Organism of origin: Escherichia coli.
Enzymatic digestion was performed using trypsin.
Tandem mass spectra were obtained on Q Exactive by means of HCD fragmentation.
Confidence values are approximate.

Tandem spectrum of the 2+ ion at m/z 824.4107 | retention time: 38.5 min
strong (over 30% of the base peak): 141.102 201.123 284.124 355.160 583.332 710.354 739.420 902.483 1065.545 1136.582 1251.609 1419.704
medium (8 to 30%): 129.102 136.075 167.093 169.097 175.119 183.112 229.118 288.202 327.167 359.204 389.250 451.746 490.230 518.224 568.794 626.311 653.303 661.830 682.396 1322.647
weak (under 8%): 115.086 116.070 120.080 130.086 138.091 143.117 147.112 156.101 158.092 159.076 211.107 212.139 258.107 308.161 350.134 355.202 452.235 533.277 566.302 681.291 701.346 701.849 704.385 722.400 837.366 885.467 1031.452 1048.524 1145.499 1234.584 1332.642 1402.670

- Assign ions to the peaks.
  175.12 (y_1 +R), 288.20 (y_2 +L), 389.25 (y_3 +T), 583.33 (y_4 +H(+57.02)), 682.40 (y_5 +V), 739.42 (y_6 +G), 902.48 (y_7 +Y), 451.75 (y_7 2+), 1065.55 (y_8 +Y), 533.28 (y_8 2+), 1136.58 (y_9 +A), 568.79 (y_9 2+), 1251.61 (y_10 +D), 626.31 (y_10 2+), 1322.65 (y_11 +A), 661.83 (y_11 2+), 1419.70 (y_12 +P), 710.35 (y_12 2+), 229.12 (b_2 +EV), 158.09 (y_1-NH3), 566.30 (y_4-NH3), 722.40 (y_6-NH3), 1048.52 (y_8-NH3), 1234.58 (y_10-NH3), 1402.67 (y_12-NH3), 701.35 (y_12-H2O 2+), 211.11 (b_2-H2O), 308.16 (b_3-H2O), 201.12 (a_2), 141.10 (PA-CO internal), 169.10 (PA internal), 258.11 (ADA internal), 284.12 (PAD internal), 350.13 (DAY internal), 355.16 (PADA internal), 518.22 (PADAY internal), 681.29 (PADAYY internal), 136.08 (imm. Y), 701.85 (y_12-H2O 2+ isotope)

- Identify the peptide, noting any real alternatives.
  EVPADAYYGVH(+57.02)TLR (confidence 0.90)

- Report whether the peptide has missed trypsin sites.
  None were missed.